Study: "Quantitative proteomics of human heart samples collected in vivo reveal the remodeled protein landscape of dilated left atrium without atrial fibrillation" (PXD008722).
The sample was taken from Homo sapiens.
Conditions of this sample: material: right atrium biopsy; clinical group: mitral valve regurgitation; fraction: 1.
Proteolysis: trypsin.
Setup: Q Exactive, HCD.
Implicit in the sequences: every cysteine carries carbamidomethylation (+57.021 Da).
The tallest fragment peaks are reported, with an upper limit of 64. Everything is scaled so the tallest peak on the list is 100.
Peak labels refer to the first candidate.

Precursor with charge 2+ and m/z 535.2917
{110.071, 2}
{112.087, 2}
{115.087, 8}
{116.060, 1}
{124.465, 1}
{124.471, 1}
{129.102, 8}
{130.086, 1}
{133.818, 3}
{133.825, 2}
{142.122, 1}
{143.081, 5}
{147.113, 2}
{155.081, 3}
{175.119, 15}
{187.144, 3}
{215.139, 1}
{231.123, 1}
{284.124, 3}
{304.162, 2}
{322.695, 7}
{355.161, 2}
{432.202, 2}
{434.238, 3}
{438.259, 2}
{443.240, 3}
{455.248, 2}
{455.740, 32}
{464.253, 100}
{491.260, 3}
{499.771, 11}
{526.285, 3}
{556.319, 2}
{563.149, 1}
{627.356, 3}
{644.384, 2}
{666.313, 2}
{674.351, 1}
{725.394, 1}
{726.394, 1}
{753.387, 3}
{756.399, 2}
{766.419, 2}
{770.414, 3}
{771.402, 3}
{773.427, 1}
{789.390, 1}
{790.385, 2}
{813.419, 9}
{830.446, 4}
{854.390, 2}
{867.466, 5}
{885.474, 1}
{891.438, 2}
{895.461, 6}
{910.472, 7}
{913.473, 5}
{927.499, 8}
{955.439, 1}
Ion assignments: y1 +R = 175.119; y2 +E = 304.162; y5 +ALR = 644.384; y5(2+) = 322.695; y6 +E = 773.427; y7 +G = 830.446; y8 +P = 927.499; y8(2+) = 464.253; y9(2+) +A = 499.771; b2 +AA = 143.081; b8 = 766.419; b9 +E = 895.461; y3-17 = 443.240; y4-17 = 556.319; y5-17 = 627.356; y6-17 = 756.399; y7-17 = 813.419; y8-17 = 910.472; y8-18(2+) = 455.248; y8-17(2+) = 455.740; y9-17(2+) = 491.260; a2 = 115.087; a9 = 867.466; precursor-18(2+) = 526.285; internal PG = 155.081; internal PGE = 284.124; internal APGE = 355.161; imm. R-17 = 112.087
Proposed sequence: AAPGEALRER, high
Formula: C44H76N16O15
Mass error: +1.2 ppm
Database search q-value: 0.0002
Protein: Leucine zipper protein 1 (LUZP1, Q86V48)
Location: 808-817
Measured neutral mass: 1068.569 Da
Stretches of unproven order: A6-R8